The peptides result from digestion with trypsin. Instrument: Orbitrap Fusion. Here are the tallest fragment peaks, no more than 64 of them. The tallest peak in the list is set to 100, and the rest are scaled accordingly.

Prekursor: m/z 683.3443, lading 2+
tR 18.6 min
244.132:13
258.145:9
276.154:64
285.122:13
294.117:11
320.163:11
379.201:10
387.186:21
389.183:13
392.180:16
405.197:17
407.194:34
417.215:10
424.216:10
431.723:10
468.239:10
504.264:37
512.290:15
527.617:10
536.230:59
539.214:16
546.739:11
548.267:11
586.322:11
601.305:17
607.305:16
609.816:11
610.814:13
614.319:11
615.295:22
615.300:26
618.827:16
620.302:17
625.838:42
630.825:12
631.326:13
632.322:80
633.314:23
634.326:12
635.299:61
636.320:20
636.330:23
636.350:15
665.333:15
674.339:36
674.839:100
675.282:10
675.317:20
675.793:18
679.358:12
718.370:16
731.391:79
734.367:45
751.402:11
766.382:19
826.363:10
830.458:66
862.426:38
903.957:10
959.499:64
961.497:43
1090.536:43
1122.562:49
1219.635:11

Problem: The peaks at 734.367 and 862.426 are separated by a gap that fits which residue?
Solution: That is a gap of 128.059, so it matches glutamine (Q) (residue mass 128.059).

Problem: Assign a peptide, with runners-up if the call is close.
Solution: DKYEVVQVEKE
Assignment confidence: high
Alternative assignments: none

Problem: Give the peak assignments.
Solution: 674.839 = precursor-NH3²⁺, 632.322 = y5, 731.391 = y6, 830.458 = y7, 959.499 = y8, 276.154 = y2, 635.299 = b5, 536.230 = b4, 1122.562 = y9, 734.367 = b6, 961.497 = b8, 1090.536 = b9, 625.838 = y10²⁺, 862.426 = b7, 504.264 = y4, 674.339 = precursor-H2O²⁺, 407.194 = b3, 615.300 = y5-NH3, 387.186 = y3-H2O, 601.305 = b10-NH3²⁺, 405.197 = y3, 392.180 = internal YEV, 607.305 = a5, 389.183 = b3-H2O, 609.816 = b10²⁺, 614.319 = y5-H2O, 431.723 = b7²⁺, 379.201 = a3, 258.145 = y2-H2O

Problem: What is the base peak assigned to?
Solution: You are looking at precursor-NH3²⁺ at m/z 674.839, which corresponds to the whole peptide after loss of ammonia.

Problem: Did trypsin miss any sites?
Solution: 2: after K2 and K10.